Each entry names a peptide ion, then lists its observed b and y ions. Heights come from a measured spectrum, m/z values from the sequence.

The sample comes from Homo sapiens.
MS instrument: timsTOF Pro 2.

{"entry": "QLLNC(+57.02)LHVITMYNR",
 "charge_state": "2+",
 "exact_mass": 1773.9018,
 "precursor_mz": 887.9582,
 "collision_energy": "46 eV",
 "peakList": [[242.150, 232, "b2"], [355.234, 340, "b3"], [452.225, 621, "y3"], [469.277, 232, "b4"], [583.266, 340, "y4"], [629.308, 281, "b5"], [684.313, 273, "y5"], [742.392, 123, "b6"], [797.397, 573, "y6"], [879.451, 999, "b7"], [896.466, 651, "y7"], [978.519, 202, "b8"], [1033.525, 157, "y8"], [1091.603, 217, "b9"], [1146.609, 284, "y9"], [1306.640, 94, "y10"], [1420.682, 195, "y11"], [1533.766, 460, "y12"]]}

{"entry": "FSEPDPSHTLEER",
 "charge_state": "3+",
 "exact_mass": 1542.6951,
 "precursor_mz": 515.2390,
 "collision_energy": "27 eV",
 "peakList": [[392.701, 757, "y6 2+"], [433.204, 319, "y3"], [436.217, 628, "y7 2+"], [484.743, 999, "y8 2+"], [546.288, 494, "y4"], [590.783, 633, "y10 2+"], [647.336, 598, "y5"], [698.821, 381, "y12 2+"], [784.395, 417, "y6"], [871.427, 293, "y7"], [968.480, 360, "y8"], [1083.506, 412, "y9"]]}

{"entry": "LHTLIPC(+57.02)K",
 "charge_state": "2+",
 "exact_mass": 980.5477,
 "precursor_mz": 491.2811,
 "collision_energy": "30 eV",
 "peakList": [[251.150, 464, "b2"], [307.143, 535, "y2"], [352.198, 793, "b3"], [404.196, 883, "y3"], [465.282, 909, "b4"], [517.280, 541, "y4"], [578.366, 999, "b5"], [630.364, 361, "y5"], [731.412, 780, "y6"]]}

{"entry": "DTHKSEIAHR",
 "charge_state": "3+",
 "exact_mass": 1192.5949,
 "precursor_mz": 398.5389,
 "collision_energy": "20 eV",
 "peakList": [[312.178, 679, "y2"], [354.141, 655, "b3"], [383.215, 766, "y3"], [406.201, 834, "b7 2+"], [420.738, 485, "y7 2+"], [482.236, 364, "b4"], [489.267, 999, "y8 2+"], [496.299, 548, "y4"], [510.249, 737, "b9 2+"], [569.268, 296, "b5"], [625.342, 388, "y5"], [698.310, 509, "b6"], [712.374, 456, "y6"], [840.469, 582, "y7"]]}

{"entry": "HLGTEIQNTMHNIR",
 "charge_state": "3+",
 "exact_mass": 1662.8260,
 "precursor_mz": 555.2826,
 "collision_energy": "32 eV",
 "peakList": [[251.150, 528, "b2"], [288.203, 440, "y2"], [308.172, 334, "b3"], [326.177, 470, "b6 2+"], [402.246, 406, "y3"], [409.219, 320, "b4"], [507.251, 474, "y8 2+"], [538.262, 839, "b5"], [539.305, 999, "y4"], [563.793, 409, "y9 2+"], [651.346, 624, "b6"], [670.345, 409, "y5"], [678.838, 276, "y11 2+"], [707.349, 269, "y12 2+"], [745.364, 256, "b13 2+"], [771.393, 702, "y6"], [779.405, 283, "b7"], [885.436, 672, "y7"], [893.448, 99, "b8"], [994.495, 303, "b9"], [1013.495, 300, "y8"], [1125.536, 184, "b10"], [1126.579, 201, "y9"], [1255.621, 191, "y10"], [1413.690, 307, "y12"]]}

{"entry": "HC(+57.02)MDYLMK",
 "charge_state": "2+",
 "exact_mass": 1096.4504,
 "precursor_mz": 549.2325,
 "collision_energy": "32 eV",
 "peakList": [[391.237, 472, "y3"], [429.137, 606, "b3"], [544.164, 999, "b4"], [554.301, 189, "y4"], [669.328, 557, "y5"], [707.228, 577, "b5"], [800.368, 507, "y6"], [820.312, 393, "b6"], [960.399, 373, "y7"]]}

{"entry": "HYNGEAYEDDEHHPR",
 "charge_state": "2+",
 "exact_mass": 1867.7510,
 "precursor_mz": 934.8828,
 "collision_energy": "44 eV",
 "peakList": [[301.130, 866, "b2"], [546.290, 726, "y4"], [601.237, 476, "b5"], [672.274, 999, "b6"], [790.359, 421, "y6"], [905.386, 437, "y7"], [964.380, 710, "b8"], [1194.433, 484, "b10"], [1568.636, 351, "y13"]]}

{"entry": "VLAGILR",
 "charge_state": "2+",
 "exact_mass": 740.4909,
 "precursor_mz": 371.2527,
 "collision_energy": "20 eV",
 "peakList": [[213.160, 141, "b2"], [288.203, 112, "y2"], [341.218, 108, "b4"], [401.287, 130, "y3"], [454.302, 66, "b5"], [529.346, 999, "y5"], [642.430, 492, "y6"]]}

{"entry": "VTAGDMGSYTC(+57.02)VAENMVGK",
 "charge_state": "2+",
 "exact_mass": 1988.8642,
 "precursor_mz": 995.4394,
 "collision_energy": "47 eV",
 "peakList": [[201.123, 385, "b2"], [204.134, 561, "y2"], [303.203, 999, "y3"], [329.182, 461, "b4"], [434.243, 471, "y4"], [444.209, 404, "b5"], [632.271, 219, "b7"], [677.329, 181, "y6"], [719.303, 357, "b8"], [748.366, 366, "y7"], [847.434, 457, "y8"], [882.366, 538, "b9"], [983.414, 352, "b10"], [1007.465, 328, "y9"], [1108.513, 795, "y10"], [1358.608, 461, "y12"], [1546.670, 323, "y14"], [1661.697, 285, "y15"]]}

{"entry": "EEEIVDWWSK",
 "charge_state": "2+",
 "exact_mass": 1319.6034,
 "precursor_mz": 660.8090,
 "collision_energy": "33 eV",
 "peakList": [[234.145, 676, "y2"], [259.092, 622, "b2"], [388.135, 700, "b3"], [420.224, 607, "y3"], [501.219, 524, "b4"], [606.303, 455, "y4"], [721.330, 891, "y5"], [820.399, 999, "y6"], [901.394, 475, "b7"], [933.483, 593, "y7"], [1062.526, 343, "y8"]]}

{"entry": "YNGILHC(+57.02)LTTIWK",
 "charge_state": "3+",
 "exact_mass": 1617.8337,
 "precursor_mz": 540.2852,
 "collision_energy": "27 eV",
 "peakList": [[333.192, 926, "y2"], [335.135, 859, "b3"], [547.324, 346, "y4"], [586.318, 799, "y9 2+"], [671.371, 999, "y11 2+"], [728.392, 746, "y12 2+"], [921.486, 639, "y7"], [1171.629, 253, "y9"]]}

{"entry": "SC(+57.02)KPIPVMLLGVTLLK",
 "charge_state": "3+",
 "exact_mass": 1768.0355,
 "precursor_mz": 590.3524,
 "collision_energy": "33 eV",
 "peakList": [[342.181, 540, "b6 2+"], [473.218, 415, "b4"], [474.329, 475, "y4"], [513.777, 797, "b9 2+"], [573.397, 999, "y5"], [586.302, 448, "b5"], [630.419, 824, "y6"], [743.503, 453, "y7"], [782.423, 355, "b7"], [856.587, 519, "y8"], [913.463, 371, "b8"], [987.627, 459, "y9"], [1026.547, 644, "b9"]]}

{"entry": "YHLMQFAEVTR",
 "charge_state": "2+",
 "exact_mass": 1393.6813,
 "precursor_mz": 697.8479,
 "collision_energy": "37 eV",
 "peakList": [[301.130, 937, "b2"], [375.235, 982, "y3"], [414.214, 593, "b3"], [545.254, 293, "b4"], [575.315, 796, "y5"], [673.313, 485, "b5"], [722.383, 463, "y6"], [820.381, 265, "b6"], [850.442, 593, "y7"], [981.482, 728, "y8"], [1094.566, 999, "y9"], [1220.577, 401, "b10"], [1231.625, 598, "y10"]]}